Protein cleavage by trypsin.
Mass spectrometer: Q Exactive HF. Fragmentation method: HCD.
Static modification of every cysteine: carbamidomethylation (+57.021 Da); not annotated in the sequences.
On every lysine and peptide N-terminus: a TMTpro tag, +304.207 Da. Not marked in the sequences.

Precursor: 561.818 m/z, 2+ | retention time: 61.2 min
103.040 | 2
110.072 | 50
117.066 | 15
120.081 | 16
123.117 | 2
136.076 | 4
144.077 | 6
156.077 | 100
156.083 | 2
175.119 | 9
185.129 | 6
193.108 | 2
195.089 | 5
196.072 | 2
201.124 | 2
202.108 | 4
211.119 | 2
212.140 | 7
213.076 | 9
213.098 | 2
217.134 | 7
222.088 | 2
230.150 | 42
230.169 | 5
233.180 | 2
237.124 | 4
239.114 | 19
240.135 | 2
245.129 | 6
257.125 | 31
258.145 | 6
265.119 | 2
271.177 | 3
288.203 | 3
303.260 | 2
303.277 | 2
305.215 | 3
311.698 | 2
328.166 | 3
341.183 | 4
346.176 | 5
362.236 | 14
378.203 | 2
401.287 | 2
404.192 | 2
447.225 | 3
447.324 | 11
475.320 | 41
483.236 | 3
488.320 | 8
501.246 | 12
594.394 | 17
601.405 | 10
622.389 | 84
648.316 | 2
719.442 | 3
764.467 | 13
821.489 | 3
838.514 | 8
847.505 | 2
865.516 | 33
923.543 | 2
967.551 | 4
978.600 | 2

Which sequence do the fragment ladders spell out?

From precursor m/z 561.818 and charge 2+, the neutral mass comes to 1121.621 Da.

Stepping through the y ions from the C-terminus, beginning from water plus a proton (19.018):
y1 156.077: +137.059 = H
y2 257.125: +101.048 = T
y3 404.192: +147.067 = F
y4 501.246: +97.054 = P
y5 648.316: +147.070 = F
Subtracting the last y ion from MH+: 474.31 = a gap, perhaps A + V, or G + L/I, after taking off the terminal +304.21

b series, read from the N-terminus, starting from a proton (1.007):
b1 362.236: +361.229 = G with the terminal +304.21
b2 475.320: +113.084 = L/I
b3 622.389: +147.069 = F
b4 719.442: +97.053 = P
b6 967.551: +248.109 = a gap, perhaps F + T
Last b -> MH+ - H2O (whole peptide): 137.07 = H

For the matched peptide, GLFPFTH, the calculated mass is 1121.619 Da. Telling L from I takes more than these masses.

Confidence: 99%
Ions assigned: 110.072 -> Imm-H, 120.081 -> Imm-F, 156.077 -> y(1), 217.134 -> internal-FP-CO, 239.114 -> y(2)-H2O, 245.129 -> internal-FP, 257.125 -> y(2), 305.215 -> cleaved tag, 328.166 -> internal-PFT-H2O, 346.176 -> internal-PFT, 362.236 -> b(1), 404.192 -> y(3), 447.324 -> a(2), 475.320 -> b(2), 483.236 -> y(4)-H2O, 501.246 -> y(4), 594.394 -> a(3), 622.389 -> b(3), 648.316 -> y(5), 719.442 -> b(4), 967.551 -> b(6)